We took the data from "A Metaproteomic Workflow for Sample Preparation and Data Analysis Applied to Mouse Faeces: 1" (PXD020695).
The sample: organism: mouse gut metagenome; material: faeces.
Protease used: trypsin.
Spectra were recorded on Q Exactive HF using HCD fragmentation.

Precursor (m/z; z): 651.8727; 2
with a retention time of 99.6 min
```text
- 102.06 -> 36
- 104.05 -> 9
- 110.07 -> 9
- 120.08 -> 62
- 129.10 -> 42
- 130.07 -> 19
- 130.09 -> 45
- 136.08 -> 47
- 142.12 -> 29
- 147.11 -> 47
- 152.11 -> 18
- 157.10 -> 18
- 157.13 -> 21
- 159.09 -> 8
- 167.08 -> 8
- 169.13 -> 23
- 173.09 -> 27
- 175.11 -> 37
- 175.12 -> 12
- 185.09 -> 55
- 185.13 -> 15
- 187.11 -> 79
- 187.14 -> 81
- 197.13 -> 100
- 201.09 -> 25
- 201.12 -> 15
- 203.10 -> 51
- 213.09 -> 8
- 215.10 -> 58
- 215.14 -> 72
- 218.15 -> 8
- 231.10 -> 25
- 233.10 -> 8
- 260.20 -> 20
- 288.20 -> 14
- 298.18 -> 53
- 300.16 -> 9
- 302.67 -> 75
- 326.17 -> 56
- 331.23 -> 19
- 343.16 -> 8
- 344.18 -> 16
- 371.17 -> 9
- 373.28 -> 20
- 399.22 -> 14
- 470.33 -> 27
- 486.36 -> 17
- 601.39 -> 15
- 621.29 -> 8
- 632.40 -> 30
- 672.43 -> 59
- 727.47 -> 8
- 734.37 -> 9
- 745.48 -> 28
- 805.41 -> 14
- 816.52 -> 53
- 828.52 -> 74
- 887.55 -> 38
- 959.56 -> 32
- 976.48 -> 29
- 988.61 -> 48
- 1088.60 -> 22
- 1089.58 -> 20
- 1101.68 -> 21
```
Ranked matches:
1. LTEMGVADILLK (99%)
PTMs: none
Formula: C58H103N13O18S
Theoretical neutral mass: 1301.7265 Da
Mass error: +3.4 ppm
Explained intensity: 40%
Cleavages seen: 9 of 11
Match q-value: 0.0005
Peak annotations:
```text
- 102.06 -> 36 (immonium E)
- 104.05 -> 9 (immonium M)
- 110.07 -> 9 (?)
- 120.08 -> 62 (?)
- 129.10 -> 42 (y1-H2O)
- 130.07 -> 19 (?)
- 130.09 -> 45 (y1-NH3)
- 136.08 -> 47 (?)
- 142.12 -> 29 (?)
- 147.11 -> 47 (y1)
- 152.11 -> 18 (?)
- 157.10 -> 18 (?)
- 157.13 -> 21 (?)
- 159.09 -> 8 (?)
- 167.08 -> 8 (?)
- 169.13 -> 23 (?)
- 173.09 -> 27 (?)
- 175.11 -> 37 (?)
- 175.12 -> 12 (?)
- 185.09 -> 55 (?)
- 185.13 -> 15 (?)
- 187.11 -> 79 (?)
- 187.14 -> 81 (a2)
- 197.13 -> 100 (b2-H2O)
- 201.09 -> 25 (?)
- 201.12 -> 15 (?)
- 203.10 -> 51 (?)
- 213.09 -> 8 (?)
- 215.10 -> 58 (?)
- 215.14 -> 72 (b2)
- 218.15 -> 8 (?)
- 231.10 -> 25 (?)
- 233.10 -> 8 (?)
- 260.20 -> 20 (y2)
- 288.20 -> 14 (?)
- 298.18 -> 53 (?)
- 300.16 -> 9 (int(ADI))
- 302.67 -> 75 (?)
- 326.17 -> 56 (b3-H2O)
- 331.23 -> 19 (?)
- 343.16 -> 8 (int(GVAD))
- 344.18 -> 16 (b3)
- 371.17 -> 9 (?)
- 373.28 -> 20 (y3)
- 399.22 -> 14 (int(VADI))
- 470.33 -> 27 (?)
- 486.36 -> 17 (y4)
- 601.39 -> 15 (y5)
- 621.29 -> 8 (?)
- 632.40 -> 30 (?)
- 672.43 -> 59 (y6)
- 727.47 -> 8 (?)
- 734.37 -> 9 (?)
- 745.48 -> 28 (?)
- 805.41 -> 14 (?)
- 816.52 -> 53 (?)
- 828.52 -> 74 (y8)
- 887.55 -> 38 (?)
- 959.56 -> 32 (y9)
- 976.48 -> 29 (?)
- 988.61 -> 48 (?)
- 1088.60 -> 22 (y10)
- 1089.58 -> 20 (?)
- 1101.68 -> 21 (?)
```
Probably co-isolated: TTLTAAITTVLAK/2 at m/z 652.40, with b2 at 203.10, y2 at 218.15, y3 at 331.23, y6 at 632.40, y7 at 745.48, y8 at 816.52, y9 at 887.55, y10 at 988.61, y11 at 1101.68